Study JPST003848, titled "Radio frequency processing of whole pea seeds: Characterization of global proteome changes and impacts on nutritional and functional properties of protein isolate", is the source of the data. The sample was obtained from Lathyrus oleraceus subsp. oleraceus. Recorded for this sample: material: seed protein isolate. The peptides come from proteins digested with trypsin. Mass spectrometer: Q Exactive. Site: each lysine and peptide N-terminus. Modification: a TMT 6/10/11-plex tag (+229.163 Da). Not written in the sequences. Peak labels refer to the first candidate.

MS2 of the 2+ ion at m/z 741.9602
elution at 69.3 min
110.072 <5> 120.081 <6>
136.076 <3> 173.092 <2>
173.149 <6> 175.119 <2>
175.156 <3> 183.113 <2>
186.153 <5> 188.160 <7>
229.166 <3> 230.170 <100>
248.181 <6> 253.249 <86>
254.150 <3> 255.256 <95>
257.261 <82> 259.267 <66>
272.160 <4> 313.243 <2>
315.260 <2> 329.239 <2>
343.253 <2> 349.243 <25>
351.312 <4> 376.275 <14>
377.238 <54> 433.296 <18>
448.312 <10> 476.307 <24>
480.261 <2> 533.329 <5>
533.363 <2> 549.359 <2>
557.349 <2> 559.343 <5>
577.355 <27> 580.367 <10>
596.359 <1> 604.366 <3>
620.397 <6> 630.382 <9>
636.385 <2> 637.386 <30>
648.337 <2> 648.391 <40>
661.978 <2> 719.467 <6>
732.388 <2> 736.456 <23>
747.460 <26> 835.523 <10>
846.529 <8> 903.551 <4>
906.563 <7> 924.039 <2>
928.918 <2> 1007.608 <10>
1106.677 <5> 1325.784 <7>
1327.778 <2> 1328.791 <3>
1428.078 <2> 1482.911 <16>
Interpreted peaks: Imm-F 120.081 | intact tag 230.170 | int. VTA-H2O 254.150 | int. VTA 272.160 | a1 349.243 | y1 376.275 | b1 377.238 | y2 433.296 | a2 448.312 | b2 476.307 | a3 549.359 | b3-H2O 559.343 | b3 577.355 | y3 580.367 | a4 620.397 | b4-H2O 630.382 | y4 637.386 | b4 648.391 | a5 719.467 | y5 736.456 | b5 747.460 | y6 835.523 | b6 846.529 | b7 903.551 | y7 906.563 | y8 1007.608 | y9 1106.677 | precursor 1482.911
Proposed peptide: FVTAVVGFGK
How sure: 0.99
Precursor error: +3.1 ppm; Intensity explained: 54%; Protein match: 40S ribosomal protein S30 (KIW84_042219, A0A9D4XDT3); Precursor neutral mass: 1481.906 Da; Order taken from the database: none